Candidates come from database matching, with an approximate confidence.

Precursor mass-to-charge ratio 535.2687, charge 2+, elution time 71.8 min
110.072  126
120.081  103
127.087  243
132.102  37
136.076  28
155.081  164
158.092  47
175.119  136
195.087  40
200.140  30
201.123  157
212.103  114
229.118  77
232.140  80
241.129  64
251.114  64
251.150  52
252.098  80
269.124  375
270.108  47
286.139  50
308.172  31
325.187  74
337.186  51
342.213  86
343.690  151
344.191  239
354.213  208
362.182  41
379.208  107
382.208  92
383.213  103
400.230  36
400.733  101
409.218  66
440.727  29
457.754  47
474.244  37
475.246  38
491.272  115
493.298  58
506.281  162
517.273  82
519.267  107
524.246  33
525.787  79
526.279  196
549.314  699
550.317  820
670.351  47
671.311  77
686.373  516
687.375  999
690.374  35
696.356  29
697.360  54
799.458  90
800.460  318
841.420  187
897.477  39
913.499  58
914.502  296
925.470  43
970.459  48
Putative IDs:
  VEGLFDYAR [probable, 90%]
Mods: none; Monoisotopic mass: 1068.5240 Da; Precursor error: -1.1 ppm; Matched intensity: 11%; Bonds covered: 7 of 8; Residues the ladder does not order: Y7-A8
Fragment matches:
120.081 F immonium
136.076 Y immonium
158.092 y1-NH3
175.119 y1
201.123 a2
229.118 b2
286.139 b3
409.218 y3
524.246 y4
671.311 y5
841.420 y7
970.459 y8

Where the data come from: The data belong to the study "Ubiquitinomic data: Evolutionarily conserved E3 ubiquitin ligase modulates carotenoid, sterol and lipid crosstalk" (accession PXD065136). The analysed material came from Phaffia rhodozyma. Sample details: strain: CBS 6938; material: cells; time: 12 h culture; extract: K-ε-GG ubiquitin remnant peptide enrichment. Proteins were subjected to digestion with trypsin. Which instrument and fragmentation? Q Exactive HF-X and HCD.